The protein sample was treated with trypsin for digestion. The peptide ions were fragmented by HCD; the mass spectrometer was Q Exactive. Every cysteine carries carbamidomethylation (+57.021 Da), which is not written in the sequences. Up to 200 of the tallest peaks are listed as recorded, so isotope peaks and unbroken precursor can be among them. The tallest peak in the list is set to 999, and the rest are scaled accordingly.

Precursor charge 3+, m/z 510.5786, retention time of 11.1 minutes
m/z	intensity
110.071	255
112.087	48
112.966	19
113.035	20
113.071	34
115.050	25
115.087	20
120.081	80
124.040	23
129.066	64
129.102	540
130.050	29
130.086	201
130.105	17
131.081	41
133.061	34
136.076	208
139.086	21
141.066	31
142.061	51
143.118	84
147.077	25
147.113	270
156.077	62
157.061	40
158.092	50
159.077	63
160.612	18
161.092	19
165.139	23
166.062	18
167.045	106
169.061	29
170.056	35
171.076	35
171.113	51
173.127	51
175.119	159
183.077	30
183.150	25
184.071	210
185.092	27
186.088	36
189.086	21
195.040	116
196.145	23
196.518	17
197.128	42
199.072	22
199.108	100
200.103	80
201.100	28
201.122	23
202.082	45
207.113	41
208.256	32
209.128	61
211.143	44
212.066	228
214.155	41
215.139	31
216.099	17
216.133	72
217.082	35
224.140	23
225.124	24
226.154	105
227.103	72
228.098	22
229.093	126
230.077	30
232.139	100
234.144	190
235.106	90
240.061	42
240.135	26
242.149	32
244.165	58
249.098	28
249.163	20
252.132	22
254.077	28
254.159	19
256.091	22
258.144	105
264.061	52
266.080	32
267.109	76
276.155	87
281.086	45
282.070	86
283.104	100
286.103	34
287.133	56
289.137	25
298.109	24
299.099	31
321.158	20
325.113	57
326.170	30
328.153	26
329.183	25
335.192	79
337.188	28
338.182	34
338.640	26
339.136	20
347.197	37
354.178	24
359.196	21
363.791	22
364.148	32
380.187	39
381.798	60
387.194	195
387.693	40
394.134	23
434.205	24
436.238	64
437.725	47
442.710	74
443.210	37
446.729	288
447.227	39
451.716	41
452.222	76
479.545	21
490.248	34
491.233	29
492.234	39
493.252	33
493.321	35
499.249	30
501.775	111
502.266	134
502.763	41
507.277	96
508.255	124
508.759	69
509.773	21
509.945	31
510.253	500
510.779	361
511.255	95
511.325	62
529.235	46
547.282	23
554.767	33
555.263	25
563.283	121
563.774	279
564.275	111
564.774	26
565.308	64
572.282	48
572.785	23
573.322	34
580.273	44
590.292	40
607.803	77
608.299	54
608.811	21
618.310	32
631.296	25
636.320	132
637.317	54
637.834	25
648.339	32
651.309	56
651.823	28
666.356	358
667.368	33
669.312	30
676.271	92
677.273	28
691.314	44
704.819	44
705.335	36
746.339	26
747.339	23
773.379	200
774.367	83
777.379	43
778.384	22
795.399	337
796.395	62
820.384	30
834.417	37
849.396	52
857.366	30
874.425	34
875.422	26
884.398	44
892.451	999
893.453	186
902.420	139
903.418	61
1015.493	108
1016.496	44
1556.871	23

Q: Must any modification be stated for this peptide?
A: No, none.

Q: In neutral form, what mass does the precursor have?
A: 1528.714 Da. Working: subtract the proton mass 1.00728 from the m/z, then multiply by 3.

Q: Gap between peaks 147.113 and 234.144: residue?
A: They sit 87.031 apart, and that matches serine (S) (residue mass 87.032).

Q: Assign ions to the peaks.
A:
147.113 y1
234.144 y2
335.192 y3
436.238 y4
507.277 y5
636.320 y6
773.379 y7
387.194 y7^2
902.420 y8
451.716 y8^2
1015.493 y9
508.255 y9^2
572.282 y10^2
607.803 y11^2
229.093 b2
129.102 y1-18
130.086 y1-17
216.133 y2-18
490.248 y5-17
618.310 y6-18
442.710 y8-18^2
499.249 y9-18^2
563.283 y10-18^2
563.774 y10-17^2
212.066 b2-17
299.099 b3-17
201.100 a2
287.133 internal SAQ
110.071 H immonium
130.105 y1-18 iso1
387.693 y7^2 iso1
443.210 y8-18^2 iso1
508.759 y9^2 iso1
564.275 y10-17^2 iso1
564.774 y10-17^2 iso2
572.785 y10^2 iso1
608.299 y11^2 iso1
637.317 y6 iso1
903.418 y8 iso1
1016.496 y9 iso1

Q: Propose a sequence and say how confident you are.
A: NNSAQLEHEATTSK
Probability correct: 0.99

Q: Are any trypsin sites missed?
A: No missed cleavages.